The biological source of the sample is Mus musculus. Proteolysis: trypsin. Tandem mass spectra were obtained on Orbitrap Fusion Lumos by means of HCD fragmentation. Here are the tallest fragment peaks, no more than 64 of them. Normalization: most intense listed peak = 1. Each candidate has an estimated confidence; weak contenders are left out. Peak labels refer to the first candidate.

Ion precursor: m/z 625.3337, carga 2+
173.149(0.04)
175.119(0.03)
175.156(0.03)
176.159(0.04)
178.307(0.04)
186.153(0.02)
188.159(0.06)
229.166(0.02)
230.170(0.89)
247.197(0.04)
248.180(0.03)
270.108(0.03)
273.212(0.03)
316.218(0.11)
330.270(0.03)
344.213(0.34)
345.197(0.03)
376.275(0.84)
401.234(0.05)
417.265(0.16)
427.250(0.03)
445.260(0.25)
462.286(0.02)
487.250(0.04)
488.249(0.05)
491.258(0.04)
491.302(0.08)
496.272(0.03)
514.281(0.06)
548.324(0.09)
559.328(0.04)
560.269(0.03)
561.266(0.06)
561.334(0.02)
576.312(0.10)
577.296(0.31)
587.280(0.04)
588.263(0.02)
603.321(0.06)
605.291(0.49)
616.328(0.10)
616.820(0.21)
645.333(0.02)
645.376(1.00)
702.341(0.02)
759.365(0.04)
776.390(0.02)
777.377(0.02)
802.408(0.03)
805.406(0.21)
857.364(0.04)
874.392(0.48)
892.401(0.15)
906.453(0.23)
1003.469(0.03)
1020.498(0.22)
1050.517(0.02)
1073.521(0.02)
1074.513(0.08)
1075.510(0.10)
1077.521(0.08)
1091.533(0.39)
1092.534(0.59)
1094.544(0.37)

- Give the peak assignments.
  645.38 y4, 230.17 tag ion, 376.28 y1, 605.29 b3, 874.39 b6, 344.21 b1, 577.30 a3, 445.26 b2, 906.45 y6, 616.82 parent-NH3++, 805.41 y5, 417.27 a2, 316.22 a1, 616.33 parent-H2O++, 548.32 y3, 491.30 y2, 759.37 b5, 587.28 b3-H2O, 857.36 b6-NH3, 427.25 b2-H2O, 270.11 internal-PGD, 588.26 b3-NH3, 702.34 b4

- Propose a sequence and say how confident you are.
  * [TMT6plex]-NTC[Carbamidomethyl]PGDK[TMT6plex]	0.99

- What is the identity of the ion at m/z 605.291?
  The signal at m/z 605.291 corresponds to b3, namely the first 3 residues (NTC), charge 1+.